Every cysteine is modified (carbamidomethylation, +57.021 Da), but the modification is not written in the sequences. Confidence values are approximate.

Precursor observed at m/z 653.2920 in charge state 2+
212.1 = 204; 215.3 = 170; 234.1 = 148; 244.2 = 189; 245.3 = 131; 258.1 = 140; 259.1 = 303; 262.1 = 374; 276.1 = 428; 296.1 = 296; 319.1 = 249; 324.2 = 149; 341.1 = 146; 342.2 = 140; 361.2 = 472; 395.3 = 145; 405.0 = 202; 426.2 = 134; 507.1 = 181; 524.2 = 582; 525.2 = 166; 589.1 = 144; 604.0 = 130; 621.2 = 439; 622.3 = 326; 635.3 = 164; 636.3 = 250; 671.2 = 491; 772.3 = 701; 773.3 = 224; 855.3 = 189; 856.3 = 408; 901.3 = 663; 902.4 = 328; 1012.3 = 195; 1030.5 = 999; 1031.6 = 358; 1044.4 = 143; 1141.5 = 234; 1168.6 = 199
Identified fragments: {"258.1": "b2-H2O", "276.1": "b2", "361.2": "y3", "405.0": "b3", "524.2": "y4", "525.2": "y4 13C", "671.2": "y5", "772.3": "y6", "773.3": "y6 13C", "901.3": "y7", "902.4": "y7 13C", "1012.3": "y8-H2O", "1030.5": "y8", "1031.6": "y8 13C", "1141.5": "y9-NH3"}
Interpretation: M(+15.99)QEETFYSVR
Confidence: confident
Other possibilities: -
PTMs: oxidation on M1
Error: -1.0 ppm
Matched intensity: 54%
Backbone bonds with an ion: 6 of 9
Taxon: Bacillus subtilis
Precursor neutral mass: 1304.569 Da

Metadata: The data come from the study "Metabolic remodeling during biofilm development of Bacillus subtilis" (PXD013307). Organism of origin: Bacillus subtilis subsp. subtilis NCIB 3610 = ATCC 6051 = DSM 10. The sample: strain: NCIB 3610; material: pellicle biofilm cells; time: 28 h. Digestion was done with trypsin. MS2 fragmentation method: HCD. Low-resolution MS/MS; allow 0.5 m/z on fragment masses.